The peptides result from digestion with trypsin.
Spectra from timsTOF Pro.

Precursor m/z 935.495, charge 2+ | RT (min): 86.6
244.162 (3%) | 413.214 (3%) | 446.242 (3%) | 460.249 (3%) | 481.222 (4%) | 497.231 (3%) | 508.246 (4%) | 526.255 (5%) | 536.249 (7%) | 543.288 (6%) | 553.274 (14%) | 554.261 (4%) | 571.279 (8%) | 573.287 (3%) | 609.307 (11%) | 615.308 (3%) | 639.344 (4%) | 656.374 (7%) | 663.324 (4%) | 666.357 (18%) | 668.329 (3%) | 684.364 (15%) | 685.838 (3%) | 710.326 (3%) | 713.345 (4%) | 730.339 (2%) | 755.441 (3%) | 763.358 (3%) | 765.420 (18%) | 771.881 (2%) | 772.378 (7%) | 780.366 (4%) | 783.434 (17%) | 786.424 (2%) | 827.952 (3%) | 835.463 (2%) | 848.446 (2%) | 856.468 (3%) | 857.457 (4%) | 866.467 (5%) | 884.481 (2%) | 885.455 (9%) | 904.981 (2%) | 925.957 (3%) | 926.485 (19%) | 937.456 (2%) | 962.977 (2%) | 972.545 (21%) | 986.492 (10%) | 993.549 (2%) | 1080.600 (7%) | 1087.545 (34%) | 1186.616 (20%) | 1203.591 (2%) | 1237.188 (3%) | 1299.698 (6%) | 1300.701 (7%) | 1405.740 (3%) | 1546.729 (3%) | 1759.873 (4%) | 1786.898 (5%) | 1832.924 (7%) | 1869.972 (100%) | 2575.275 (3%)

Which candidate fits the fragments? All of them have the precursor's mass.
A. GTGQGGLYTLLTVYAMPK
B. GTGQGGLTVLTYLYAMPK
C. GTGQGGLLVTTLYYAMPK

C = GTGQGGLLVTTLYYAMPK.

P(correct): 99%
Assigned peaks: {"y2": 244.162, "y4": 446.242, "y5": 609.307, "y6": 772.378, "y7": 885.455, "y8": 986.492, "y9": 1087.545, "y10": 1186.616, "y11": 1299.698, "y15^2+": 827.952, "y16^2+": 856.468, "b7": 571.279, "b8": 684.364, "b9": 783.434, "b10": 884.481, "b7-H2O": 553.274, "b7-NH3": 554.261, "b8-H2O": 666.357, "b9-H2O": 765.420, "b10-H2O": 866.467, "b12-H2O": 1080.600, "a7": 543.288, "a8": 656.374, "a9": 755.441, "precursor-H2O^2+": 926.485, "precursor": 1869.972, "y11 13C": 1300.701}